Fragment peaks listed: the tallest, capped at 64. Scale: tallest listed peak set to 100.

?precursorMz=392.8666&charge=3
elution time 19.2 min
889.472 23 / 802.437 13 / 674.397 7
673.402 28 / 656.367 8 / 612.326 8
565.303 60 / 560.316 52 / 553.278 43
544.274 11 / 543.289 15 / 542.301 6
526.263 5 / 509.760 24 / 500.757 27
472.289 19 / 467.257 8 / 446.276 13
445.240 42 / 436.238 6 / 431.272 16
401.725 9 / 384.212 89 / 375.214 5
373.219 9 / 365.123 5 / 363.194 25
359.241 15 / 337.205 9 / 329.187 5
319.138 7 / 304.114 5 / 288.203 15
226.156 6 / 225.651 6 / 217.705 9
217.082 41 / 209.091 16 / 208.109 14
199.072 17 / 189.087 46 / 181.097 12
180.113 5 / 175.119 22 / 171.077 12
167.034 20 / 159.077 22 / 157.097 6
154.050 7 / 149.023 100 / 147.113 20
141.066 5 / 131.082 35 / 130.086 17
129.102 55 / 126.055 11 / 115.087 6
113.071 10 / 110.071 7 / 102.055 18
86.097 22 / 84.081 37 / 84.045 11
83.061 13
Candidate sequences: {"ASESELERQK": "confident"}
Calculated monoisotopic mass: 1175.5782 Da
Precursor mass error: -0.2 ppm
Explained intensity: 46%
Cleavages seen: 8 of 9
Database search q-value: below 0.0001
Protein: Plectin (Plec, Q9QXS1)
Position in protein: 2046-2055
Organism: Mus musculus
Fragment annotation:
- 147.113: y1
- 431.272: y3
- 560.316: y4
- 673.402: y5
- 337.205: y5++
- 802.437: y6
- 401.725: y6++
- 889.472: y7
- 445.240: y7++
- 509.760: y8++
- 553.278: y9++
- 159.077: b2
- 129.102: y1-H2O
- 130.086: y1-NH3
- 542.301: y4-H2O
- 543.289: y4-NH3
- 656.367: y5-NH3
- 436.238: y7-H2O++
- 500.757: y8-H2O++
- 544.274: y9-H2O++
- 141.066: b2-H2O
- 131.082: a2
- 304.114: internal SES
- 84.045: imm E-H2O
- 84.081: imm K-NH3
- 86.097: imm L/I
- 102.055: imm E

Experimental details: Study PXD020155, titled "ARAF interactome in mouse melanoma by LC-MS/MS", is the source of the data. Sample organism: Mus musculus. Recorded for this sample: strain: NRAS-mutated mouse melanoma cells; material: cultured melanoma cells; medium: HAM F-12 with 10% fetal bovine serum; extract: anti-ARAF immunoprecipitation, on-bead tryptic digest. Proteolytic enzyme: trypsin. Tandem mass spectra were obtained on Q Exactive HF-X by means of HCD fragmentation.